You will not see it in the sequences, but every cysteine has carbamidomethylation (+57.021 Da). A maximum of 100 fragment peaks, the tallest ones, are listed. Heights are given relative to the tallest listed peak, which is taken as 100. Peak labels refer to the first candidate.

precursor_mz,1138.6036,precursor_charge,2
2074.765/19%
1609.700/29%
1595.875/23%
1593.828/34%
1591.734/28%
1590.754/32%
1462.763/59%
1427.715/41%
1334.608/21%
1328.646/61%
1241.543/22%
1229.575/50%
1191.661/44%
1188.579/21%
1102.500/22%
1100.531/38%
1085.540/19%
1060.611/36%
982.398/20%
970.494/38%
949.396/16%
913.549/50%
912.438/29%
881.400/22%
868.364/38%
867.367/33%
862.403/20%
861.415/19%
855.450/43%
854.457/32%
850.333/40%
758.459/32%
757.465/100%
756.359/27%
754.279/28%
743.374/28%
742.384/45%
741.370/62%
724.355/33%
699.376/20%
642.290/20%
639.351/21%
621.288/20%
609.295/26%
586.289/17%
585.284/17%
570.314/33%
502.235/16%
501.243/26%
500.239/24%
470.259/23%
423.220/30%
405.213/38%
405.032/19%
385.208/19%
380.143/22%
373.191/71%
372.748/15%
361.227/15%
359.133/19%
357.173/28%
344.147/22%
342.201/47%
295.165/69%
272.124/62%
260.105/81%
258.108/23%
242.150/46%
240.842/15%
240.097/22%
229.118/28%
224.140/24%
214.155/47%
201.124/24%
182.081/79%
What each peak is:
757.465  y7
913.549  y9 +GV
1060.611  y10 +F
1191.661  y11 +M
1462.763  y14 +GDV
1593.828  y15 +M
229.118  b2 +DL
342.201  b3 +L
570.314  b5 +LD
1085.540  b10
201.124  a2
Top hit: DLLLDLMGDVMFGVPSVIVSR (confidence 90%)
Formula: C102H170N24O30S2 | Monoisotopic mass: 2275.1956 Da | Backbone bonds with an ion: 9 of 20 | Observed mass: 2275.193 Da

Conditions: Sample from Cricetulus griseus. Sample conditions: strain: CHO-K1 (monoclonal antibody producing); material: cells; medium: SFM-II; treatment: 37 °C (no shift). Proteolysis was carried out with trypsin. Mass spectrometer Orbitrap Eclipse, fragmentation HCD.